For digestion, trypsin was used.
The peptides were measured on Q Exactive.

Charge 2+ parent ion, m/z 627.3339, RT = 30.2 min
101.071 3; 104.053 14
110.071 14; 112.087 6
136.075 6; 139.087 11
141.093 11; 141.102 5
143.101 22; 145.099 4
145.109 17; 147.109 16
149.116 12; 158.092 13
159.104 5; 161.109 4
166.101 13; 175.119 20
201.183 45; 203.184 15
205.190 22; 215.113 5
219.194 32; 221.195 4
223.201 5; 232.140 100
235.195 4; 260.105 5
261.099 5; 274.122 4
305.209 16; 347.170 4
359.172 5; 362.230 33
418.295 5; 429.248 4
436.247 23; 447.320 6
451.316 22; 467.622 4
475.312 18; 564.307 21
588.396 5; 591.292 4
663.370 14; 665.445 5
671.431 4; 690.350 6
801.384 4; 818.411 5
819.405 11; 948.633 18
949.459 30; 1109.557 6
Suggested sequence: [+304.2054]-MQVMLDGR (very high, 99%)
Mods: an iTRAQ 8-plex tag on the N-terminus
Molecular formula: C45[13C]7H92N15[15N]O15S2
Precursor error: -3.4 ppm
Share of listed intensity explained: 37%
Ion assignments:
y1	175.119
y2	232.140
y3	347.170
y5	591.292
y6	690.350
y7	818.411
b1	436.247
b2	564.307
b3	663.370
y1-NH3	158.092
y2-NH3	215.113
y7-NH3	801.384
internal QVM	359.172
imm. Q	101.071
imm. M	104.053
imm. R-NH3	112.087
whole tag	305.209